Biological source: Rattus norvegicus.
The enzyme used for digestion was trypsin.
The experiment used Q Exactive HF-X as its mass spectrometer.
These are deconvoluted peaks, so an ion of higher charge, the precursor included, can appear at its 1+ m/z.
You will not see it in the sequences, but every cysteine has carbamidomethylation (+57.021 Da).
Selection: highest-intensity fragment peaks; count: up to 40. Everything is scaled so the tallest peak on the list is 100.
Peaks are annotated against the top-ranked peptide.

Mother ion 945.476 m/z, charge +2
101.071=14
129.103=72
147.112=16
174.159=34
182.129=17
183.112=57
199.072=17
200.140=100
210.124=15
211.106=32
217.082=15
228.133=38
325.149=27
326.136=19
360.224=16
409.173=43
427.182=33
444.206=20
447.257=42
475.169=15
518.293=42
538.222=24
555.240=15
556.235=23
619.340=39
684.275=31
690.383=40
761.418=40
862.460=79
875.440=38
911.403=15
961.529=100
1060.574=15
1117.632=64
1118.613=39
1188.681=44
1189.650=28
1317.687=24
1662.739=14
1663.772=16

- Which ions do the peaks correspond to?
  147.11 y1; 360.22 y3; 447.26 y4; 518.29 y5; 619.34 y6; 690.38 y7; 761.42 y8; 862.46 y9; 961.53 y10; 1117.63 y12; 1317.69 y14; 228.13 b2; 444.21 b4; 129.10 y1-H2O; 210.12 b2-H2O; 211.11 b2-NH3; 325.15 b3-H2O; 326.14 b3-NH3; 427.18 b4-NH3; 555.24 b5-H2O; 556.24 b5-NH3; 684.28 b6-H2O; 911.40 b9-H2O; 101.07 a1; 200.14 a2; 199.07 int DT-H2O; 217.08 int DT; 475.17 int DTEE

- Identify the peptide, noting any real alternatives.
  QVDTEEAGVVTAATASNVK (99%)

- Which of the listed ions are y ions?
  y1, y3, y4, y5, y6, y7, y8, y9, y10, y12 and y14.

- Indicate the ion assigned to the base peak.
  Peak at m/z 961.529, assigned y10: the last 10 residues (VTAATASNVK), charge 1+.